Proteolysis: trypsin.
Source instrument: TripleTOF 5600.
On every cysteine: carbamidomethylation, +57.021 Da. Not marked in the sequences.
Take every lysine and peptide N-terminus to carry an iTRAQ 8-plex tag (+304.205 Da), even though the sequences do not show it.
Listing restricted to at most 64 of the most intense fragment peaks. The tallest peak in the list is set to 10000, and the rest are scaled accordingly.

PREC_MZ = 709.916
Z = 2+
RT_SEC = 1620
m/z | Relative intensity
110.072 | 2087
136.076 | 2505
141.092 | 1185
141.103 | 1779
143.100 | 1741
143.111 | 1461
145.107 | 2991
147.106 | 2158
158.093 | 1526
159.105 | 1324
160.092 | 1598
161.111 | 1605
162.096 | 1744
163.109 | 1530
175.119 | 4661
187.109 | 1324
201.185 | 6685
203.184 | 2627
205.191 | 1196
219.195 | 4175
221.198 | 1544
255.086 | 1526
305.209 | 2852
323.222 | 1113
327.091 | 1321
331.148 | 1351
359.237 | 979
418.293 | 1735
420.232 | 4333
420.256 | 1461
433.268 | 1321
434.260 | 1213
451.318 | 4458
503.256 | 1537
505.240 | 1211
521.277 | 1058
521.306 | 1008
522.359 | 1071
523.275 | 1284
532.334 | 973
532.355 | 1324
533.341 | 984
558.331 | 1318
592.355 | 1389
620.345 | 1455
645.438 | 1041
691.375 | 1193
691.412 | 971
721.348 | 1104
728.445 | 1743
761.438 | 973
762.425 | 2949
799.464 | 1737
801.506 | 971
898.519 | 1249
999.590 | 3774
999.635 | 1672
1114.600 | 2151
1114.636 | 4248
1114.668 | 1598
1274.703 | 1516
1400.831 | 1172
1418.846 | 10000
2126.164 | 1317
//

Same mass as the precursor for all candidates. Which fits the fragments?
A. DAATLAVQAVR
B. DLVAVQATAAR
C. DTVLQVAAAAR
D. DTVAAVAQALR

(D)
The number of matched b and y ions is 3 for A, 3 for B, 7 for C and 10 for D.

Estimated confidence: very strong
Identified fragments: 158.093 y1-NH3, 175.119 y1, 305.209 intact tag, 359.237 y3, 420.232 b1, 521.277 b2, 558.331 y5, 592.355 a3, 620.345 b3, 691.375 b4, 728.445 y7, 762.425 b5, 799.464 y8, 999.590 y10, 1114.600 b9-NH3